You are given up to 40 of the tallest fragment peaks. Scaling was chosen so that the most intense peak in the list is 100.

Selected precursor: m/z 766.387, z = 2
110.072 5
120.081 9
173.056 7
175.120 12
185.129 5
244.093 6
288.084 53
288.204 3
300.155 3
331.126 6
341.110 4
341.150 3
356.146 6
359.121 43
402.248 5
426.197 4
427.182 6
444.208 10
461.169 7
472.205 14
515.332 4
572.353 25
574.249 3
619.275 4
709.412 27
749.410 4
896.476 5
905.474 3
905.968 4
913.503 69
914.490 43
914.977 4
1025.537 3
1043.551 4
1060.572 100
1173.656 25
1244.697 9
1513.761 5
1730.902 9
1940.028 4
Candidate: DGDALFFGHGLNIR
Conf.: 99%
Not ruled out: none
Mods: none | Bond coverage: 11 of 13 | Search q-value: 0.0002 | Protein: Ketol-acid reductoisomerase (NADP(+)) (ilvC, A0ABY3YYL1)
Fragment assignments: {"Imm-H": 110.072, "Imm-F": 120.081, "b2": 173.056, "y1": 175.120, "AL internal": 185.129, "GDA internal": 244.093, "b3": 288.084, "y2": 288.204, "DAL internal": 300.155, "a4": 331.126, "b4-H2O": 341.110, "b4": 359.121, "y3": 402.248, "a5": 444.208, "b5": 472.205, "y4": 515.332, "y5": 572.353, "b6": 619.275, "y6": 709.412, "y7-NH3": 749.410, "y8-NH3": 896.476, "y8": 913.503, "y9-NH3": 1043.551, "y9": 1060.572, "y10": 1173.656, "y11": 1244.697}

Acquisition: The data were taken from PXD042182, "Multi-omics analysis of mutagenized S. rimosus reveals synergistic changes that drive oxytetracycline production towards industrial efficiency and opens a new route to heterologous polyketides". The sample was prepared from Streptomyces rimosus subsp. rimosus. Recorded for this sample: material: cells. Cleavage enzyme: trypsin. Note that the instrument was Q Exactive HF. Multiply charged fragments may be listed at their singly charged m/z, since the data were charge-deconvoluted.